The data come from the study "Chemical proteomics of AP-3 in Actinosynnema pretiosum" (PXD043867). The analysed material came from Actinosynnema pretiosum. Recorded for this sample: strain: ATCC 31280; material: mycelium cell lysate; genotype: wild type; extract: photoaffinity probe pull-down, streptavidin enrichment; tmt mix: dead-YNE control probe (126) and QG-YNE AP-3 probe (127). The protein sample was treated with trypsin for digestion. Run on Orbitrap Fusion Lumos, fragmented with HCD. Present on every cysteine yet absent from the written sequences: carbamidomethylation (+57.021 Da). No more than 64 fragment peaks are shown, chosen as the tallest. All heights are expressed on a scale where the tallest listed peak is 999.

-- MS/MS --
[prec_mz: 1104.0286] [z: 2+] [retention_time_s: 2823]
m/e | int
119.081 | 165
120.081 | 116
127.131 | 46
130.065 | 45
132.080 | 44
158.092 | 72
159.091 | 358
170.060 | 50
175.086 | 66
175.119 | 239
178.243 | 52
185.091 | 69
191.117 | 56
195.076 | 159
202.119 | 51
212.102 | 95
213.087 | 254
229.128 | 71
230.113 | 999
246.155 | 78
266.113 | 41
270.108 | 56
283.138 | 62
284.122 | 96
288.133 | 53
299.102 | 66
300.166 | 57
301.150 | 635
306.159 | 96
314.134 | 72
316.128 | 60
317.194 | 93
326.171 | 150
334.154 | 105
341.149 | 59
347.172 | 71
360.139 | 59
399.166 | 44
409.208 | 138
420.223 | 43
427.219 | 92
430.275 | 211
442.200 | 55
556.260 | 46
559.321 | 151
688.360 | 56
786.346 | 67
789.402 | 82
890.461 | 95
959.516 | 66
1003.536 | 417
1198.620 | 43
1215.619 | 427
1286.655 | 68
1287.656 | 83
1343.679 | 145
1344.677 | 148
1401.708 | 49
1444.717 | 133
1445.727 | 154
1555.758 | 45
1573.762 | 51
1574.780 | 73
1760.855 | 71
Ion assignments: 175.119 [y1 +R], 246.155 [y2 +A], 317.194 [y3 +A], 430.275 [y4 +L], 559.321 [y5 +E], 688.360 [y6 +E], 789.402 [y7 +T], 890.461 [y8 +T], 1003.536 [y9 +L], 1215.619 [y11 +PD], 1286.655 [y12 +A], 1343.679 [y13 +G], 1444.717 [y14 +T], 1573.762 [y15 +E], 230.113 [b2 +TQ], 301.150 [b3 +A], 158.092 [y1-17], 229.128 [y2-17], 300.166 [y3-17], 1555.758 [y15-18], 212.102 [b2-18], 213.087 [b2-17], 283.138 [b3-18], 284.122 [b3-17], 202.119 [a2], 288.133 [WE-28 internal], 306.159 [FW-28 internal], 316.128 [WE internal], 326.171 [PDL internal], 334.154 [FW internal], 347.172 [QAF internal], 360.139 [TEE internal], 427.219 [PDLT internal], 120.081 [imm(F)], 159.091 [imm(W)], 1287.656 [y12 isotope], 1344.677 [y13 isotope], 1445.727 [y14 isotope]
Proposed sequence: TQAFWETGAPDLTTEELAAR (90%)
Modifications: none
Theoretical neutral mass: 2206.0542 Da
Precursor mass error: -5.2 ppm
Share of listed intensity explained: 78%
Bonds covered: 16 of 19
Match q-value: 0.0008
Protein match: DegT/DnrJ/EryC1/StrS family aminotransferase (mbcE, B5A9Q6)
Protein's organism: Actinosynnema pretiosum
Precursor neutral mass: 2206.043 Da
Order not fixed by the main ion series: T1-Q2, F4-W5, P10-D11